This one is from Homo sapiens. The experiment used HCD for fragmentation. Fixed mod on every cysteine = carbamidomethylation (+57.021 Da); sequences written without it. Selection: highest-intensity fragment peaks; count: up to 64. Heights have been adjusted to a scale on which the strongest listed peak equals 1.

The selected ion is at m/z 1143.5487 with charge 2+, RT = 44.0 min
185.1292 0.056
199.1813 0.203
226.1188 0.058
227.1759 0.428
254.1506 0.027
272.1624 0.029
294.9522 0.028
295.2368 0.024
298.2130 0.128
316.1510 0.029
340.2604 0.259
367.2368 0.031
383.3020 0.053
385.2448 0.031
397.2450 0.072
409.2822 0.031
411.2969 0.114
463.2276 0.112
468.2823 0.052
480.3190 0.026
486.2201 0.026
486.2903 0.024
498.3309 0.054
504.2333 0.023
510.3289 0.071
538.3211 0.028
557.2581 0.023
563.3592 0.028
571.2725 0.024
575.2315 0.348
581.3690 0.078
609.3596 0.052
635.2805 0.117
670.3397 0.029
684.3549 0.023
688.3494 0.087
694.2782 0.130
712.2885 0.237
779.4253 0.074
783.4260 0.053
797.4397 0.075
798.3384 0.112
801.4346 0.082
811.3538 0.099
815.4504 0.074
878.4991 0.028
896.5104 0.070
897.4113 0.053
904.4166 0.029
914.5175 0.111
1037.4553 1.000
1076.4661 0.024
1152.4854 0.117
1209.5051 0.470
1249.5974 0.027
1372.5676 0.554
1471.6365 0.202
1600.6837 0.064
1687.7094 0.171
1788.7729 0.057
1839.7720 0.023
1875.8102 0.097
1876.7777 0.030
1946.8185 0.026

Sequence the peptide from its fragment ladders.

Precursor at m/z 1143.5487 and 2+, hence neutral mass 2285.083 Da.

The y-ion series, read from the C-terminus, with a start of 19.018 (water plus a proton):
y? 575.2315: +556.2137 = residues left unassigned
y? 712.2885: +137.0570 = H
y? 811.3538: +99.0653 = V
y? 1037.4553: +226.1015 = possibly E + P
y? 1152.4854: +115.0301 = D
y? 1209.5051: +57.0197 = G
y? 1372.5676: +163.0625 = Y
y? 1471.6365: +99.0689 = V
y? 1600.6837: +129.0472 = E
y? 1687.7094: +87.0257 = S
y? 1788.7729: +101.0635 = T
y? 1875.8102: +87.0373 = S
Delta mass, final y ion to intact peptide (MH+): 410.28 = residues left unassigned

b ions, from the N-terminus, starting at a proton (1.007):
b2 227.1759: +226.1686 = possibly L/I + L/I
b3 340.2604: +113.0845 = L/I
b4 411.2969: +71.0365 = A
b5 498.3309: +87.0340 = S
b? 815.4504: +317.1195 = possibly M + W
b? 914.5175: +99.0671 = V

These steps get as far as <226.1686>LASTSEVYGD<226.1015>VH<556.2137>, leaving the gaps open. Leu and Ile weigh the same, so both are written L.

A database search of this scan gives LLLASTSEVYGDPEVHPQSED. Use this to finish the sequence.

226.1686 Da is LL, whose residues add up to 226.168.
226.1015 Da is PE, whose residues add up to 226.095.
556.2137 Da is PQSED, whose residues add up to 556.213.
Its calculated mass is 2285.070 Da, and the precursor gives 2285.083.

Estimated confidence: 0.99
Ions assigned: 185.1292: internal-LA, 199.1813: a2, 226.1188: internal-PQ, 227.1759: b2, 254.1506: internal-LAS-H2O, 272.1624: internal-LAS, 298.2130: internal-LLA, 316.1510: internal-SEV, 340.2604: b3, 383.3020: a4, 385.2448: internal-LLAS, 411.2969: b4, 463.2276: internal-PEVH, 480.3190: b5-H2O, 498.3309: b5, 575.2315: y5, 581.3690: b6-H2O, 694.2782: y6-H2O, 712.2885: y6, 797.4397: b8-H2O, 811.3538: y7, 815.4504: b8, 896.5104: b9-H2O, 914.5175: b9, 1037.4553: y9, 1152.4854: y10, 1209.5051: y11, 1372.5676: y12, 1471.6365: y13, 1600.6837: y14, 1687.7094: y15, 1788.7729: y16, 1875.8102: y17, 1946.8185: y18